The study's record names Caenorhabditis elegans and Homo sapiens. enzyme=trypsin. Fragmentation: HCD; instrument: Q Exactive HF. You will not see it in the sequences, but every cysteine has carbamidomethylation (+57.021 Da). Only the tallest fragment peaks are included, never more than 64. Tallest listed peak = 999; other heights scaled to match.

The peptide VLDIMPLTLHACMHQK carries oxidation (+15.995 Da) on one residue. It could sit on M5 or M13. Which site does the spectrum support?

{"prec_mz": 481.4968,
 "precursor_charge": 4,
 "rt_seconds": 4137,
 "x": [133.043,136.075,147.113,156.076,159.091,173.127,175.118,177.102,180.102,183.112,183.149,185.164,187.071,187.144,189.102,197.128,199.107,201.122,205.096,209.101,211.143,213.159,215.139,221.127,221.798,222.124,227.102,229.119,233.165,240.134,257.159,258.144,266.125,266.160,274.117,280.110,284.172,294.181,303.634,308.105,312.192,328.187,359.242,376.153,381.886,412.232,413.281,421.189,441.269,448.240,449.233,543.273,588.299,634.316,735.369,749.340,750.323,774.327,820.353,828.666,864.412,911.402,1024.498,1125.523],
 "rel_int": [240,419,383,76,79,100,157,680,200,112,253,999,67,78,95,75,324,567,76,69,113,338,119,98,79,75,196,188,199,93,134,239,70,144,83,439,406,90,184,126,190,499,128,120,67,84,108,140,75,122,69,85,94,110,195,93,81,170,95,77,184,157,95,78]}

The peptide is VLDIM[+15.9949]PLTLHACMHQK, with the modification on M5. Compatible with y6 at 774.327, y7 at 911.402 and y8 at 1024.498: M5. Not compatible: M13.

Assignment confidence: 99%
Peak labels: 147.113 (y1); 412.232 (y3); 543.273 (y4); 774.327 (y6); 911.402 (y7); 1024.498 (y8); 1125.523 (y9); 213.159 (b2); 328.187 (b3); 441.269 (b4); 588.299 (b5); 257.159 (y2-H2O); 258.144 (y2-NH3); 185.164 (a2); 294.181 (int(PLT-H2O)); 312.192 (int(PLT)); 376.153 (int(DIM[+15.9949])); 133.043 (C(cam) immonium)